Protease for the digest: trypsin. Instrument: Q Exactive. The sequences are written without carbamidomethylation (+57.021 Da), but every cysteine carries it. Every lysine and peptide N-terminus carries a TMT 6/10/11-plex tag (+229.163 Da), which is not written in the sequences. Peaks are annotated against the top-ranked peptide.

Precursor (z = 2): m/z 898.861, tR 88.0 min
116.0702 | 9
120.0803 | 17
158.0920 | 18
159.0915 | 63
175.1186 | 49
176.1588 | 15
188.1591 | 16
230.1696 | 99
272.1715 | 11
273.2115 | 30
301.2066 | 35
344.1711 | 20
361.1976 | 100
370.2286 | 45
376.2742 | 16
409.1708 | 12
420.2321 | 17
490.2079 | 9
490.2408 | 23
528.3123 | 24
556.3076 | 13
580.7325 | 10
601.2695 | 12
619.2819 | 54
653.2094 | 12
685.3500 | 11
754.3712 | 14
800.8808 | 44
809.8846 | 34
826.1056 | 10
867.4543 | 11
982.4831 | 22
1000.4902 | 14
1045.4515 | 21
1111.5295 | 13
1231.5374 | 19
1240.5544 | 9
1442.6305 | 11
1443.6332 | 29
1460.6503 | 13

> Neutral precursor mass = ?
Taking the proton mass 1.00728 off the m/z and then multiplying by 2 gives 1795.707 Da.

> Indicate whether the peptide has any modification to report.
Yes. Modification(s): phosphorylation on S2 and phosphorylation on S5.

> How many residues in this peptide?
Residue count: 11.

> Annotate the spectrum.
158.0920 y1-NH3+ | 159.0915 immonium W | 175.1186 y1+ | 230.1696 intact tag | 273.2115 a1+ | 301.2066 b1+ | 344.1711 y2-NH3+ | 361.1976 y2+ | 370.2286 b2-H3PO4+ | 490.2408 y3+ | 556.3076 b3-H3PO4+ | 601.2695 y4-H2O+ | 619.2819 y4+ | 685.3500 b4-H3PO4+ | 1045.4515 y8-H3PO4+ | 1231.5374 y9-H3PO4+

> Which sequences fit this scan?
AS(ph)WES(ph)LDEEWR, confident

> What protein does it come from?
Cdc42 effector protein 1 (CDC42EP1, Q00587), residues 349 to 359.

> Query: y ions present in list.
y1, y2, y3 and y4.

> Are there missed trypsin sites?
No, none.

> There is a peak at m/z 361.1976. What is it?
m/z 361.1976, ion y2+, the last 2 residues (WR), charge 1+.